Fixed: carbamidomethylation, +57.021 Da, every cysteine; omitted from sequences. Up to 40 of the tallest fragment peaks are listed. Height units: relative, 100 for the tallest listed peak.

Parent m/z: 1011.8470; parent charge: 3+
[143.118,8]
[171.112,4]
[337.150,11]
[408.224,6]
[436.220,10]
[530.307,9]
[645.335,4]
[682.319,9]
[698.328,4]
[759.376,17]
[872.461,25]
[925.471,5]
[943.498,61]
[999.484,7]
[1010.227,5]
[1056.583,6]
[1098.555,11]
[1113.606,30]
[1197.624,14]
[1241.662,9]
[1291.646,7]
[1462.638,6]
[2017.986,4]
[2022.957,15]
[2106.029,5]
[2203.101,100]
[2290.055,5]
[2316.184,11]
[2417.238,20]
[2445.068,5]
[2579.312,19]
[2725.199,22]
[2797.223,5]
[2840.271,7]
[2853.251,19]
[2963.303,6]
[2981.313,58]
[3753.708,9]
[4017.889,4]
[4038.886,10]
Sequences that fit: unassigned
Neutral mass: 3032.519 Da

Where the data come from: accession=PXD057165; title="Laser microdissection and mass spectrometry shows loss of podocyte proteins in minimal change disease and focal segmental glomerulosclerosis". Sample: Homo sapiens. The sample: material: kidney glomeruli (laser-microdissected, FFPE biopsy); clinical group: membranous nephropathy. For digestion, trypsin was used. Acquisition was done on Q Exactive.